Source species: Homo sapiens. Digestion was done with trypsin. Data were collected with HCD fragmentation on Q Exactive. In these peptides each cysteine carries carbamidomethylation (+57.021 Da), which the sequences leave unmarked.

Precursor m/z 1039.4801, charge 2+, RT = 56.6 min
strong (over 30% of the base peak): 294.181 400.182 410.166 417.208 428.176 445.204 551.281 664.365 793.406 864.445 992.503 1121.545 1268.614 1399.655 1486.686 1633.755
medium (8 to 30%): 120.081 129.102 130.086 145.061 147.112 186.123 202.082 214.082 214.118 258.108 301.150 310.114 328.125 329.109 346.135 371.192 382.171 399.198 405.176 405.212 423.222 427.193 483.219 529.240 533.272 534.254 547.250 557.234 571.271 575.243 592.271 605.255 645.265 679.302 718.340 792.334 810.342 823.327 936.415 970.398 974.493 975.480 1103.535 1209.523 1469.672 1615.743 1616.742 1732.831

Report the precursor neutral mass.
First m/z − 1.00728, then × 2: 2076.946 Da.

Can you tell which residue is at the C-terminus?
Lysine (K).

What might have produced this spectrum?
- GSSNVFSMFEQAQ(deam)IQEFK: 99%

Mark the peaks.
147.112: y(1); 294.181: y(2); 423.222: y(3); 551.281: y(4); 664.365: y(5); 793.406: y(6); 864.445: y(7); 992.503: y(8); 1121.545: y(9); 1268.614: y(10); 1399.655: y(11); 1486.686: y(12); 1633.755: y(13); 1732.831: y(14); 145.061: b(2); 346.135: b(4); 445.204: b(5); 592.271: b(6); 679.302: b(7); 810.342: b(8); 129.102: y(1)-H2O; 130.086: y(1)-NH3; 405.212: y(3)-H2O; 533.272: y(4)-H2O; 534.254: y(4)-NH3; 974.493: y(8)-H2O; 975.480: y(8)-NH3; 1103.535: y(9)-H2O; 1469.672: y(12)-NH3; 1615.743: y(13)-H2O; 1616.742: y(13)-NH3; 214.082: b(3)-H2O; 328.125: b(4)-H2O; 329.109: b(4)-NH3; 427.193: b(5)-H2O; 428.176: b(5)-NH3; 575.243: b(6)-NH3; 792.334: b(8)-H2O; 417.208: a(5); 186.123: int(NV-CO); 202.082: int(SN); 214.118: int(NV); 258.108: int(EQ); 301.150: int(SNV); 371.192: int(Q(deam)IQ); 405.176: int(FEQ); 120.081: immonium F

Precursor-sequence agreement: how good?
The calculated m/z equals 1039.4804; accordingly, the error equals -0.3 ppm.

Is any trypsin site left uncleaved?
Missed cleavages: none.

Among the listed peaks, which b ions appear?
b2, b4, b5, b6, b7 and b8.